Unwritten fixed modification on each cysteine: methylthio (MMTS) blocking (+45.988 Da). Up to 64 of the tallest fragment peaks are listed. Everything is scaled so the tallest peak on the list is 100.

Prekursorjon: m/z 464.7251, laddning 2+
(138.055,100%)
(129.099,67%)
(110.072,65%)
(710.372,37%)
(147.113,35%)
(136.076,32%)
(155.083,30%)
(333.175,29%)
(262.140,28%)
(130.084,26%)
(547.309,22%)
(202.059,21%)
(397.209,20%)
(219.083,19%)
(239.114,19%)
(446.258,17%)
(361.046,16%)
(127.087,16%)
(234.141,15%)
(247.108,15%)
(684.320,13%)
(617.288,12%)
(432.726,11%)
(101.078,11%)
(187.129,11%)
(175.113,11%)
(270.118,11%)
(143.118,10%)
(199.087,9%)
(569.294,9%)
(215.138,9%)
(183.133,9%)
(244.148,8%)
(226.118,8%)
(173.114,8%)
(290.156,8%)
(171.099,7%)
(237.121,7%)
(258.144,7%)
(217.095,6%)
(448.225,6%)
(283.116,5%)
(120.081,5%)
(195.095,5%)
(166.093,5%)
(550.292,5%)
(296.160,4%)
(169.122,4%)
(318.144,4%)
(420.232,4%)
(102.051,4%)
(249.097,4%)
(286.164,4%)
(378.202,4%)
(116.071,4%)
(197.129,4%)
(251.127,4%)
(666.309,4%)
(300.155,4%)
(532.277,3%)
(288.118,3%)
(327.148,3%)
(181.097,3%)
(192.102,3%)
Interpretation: AM(ox)YTLADK - 99%
Chemical formula: C40H65N9O14S; Explained intensity: 28%; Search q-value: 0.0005; From protein: Aspartate ammonia-lyase (aspA, A0A5T2CP69); Position in protein: 379-386; Taxon: Campylobacter jejuni; Residues whose order the peaks leave open: A1-M2
Peak labels: y6 (710.372); y1 (147.113); imm(Y) (136.076); y3 (333.175); y2 (262.140); y1-NH3 (130.084); y5 (547.309); y4 (446.258); p-CH4SO++ (432.726); b3-CH4SO (318.144); int. YTL (378.202); int. LAD (300.155); b5-CH4SO (532.277)

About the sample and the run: Sample organism: Campylobacter jejuni subsp. jejuni 81116. Experimental condition: strain: 81116; genome: CP000814; material: cells; extract: periplasmic proteins (osmotic shock, TCA precipitation); medium: BHI with 5% fetal bovine serum; time: 16-18 h; setting: microaerobic, 37 °C. Proteolytic enzyme: trypsin. The data come from Q Exactive.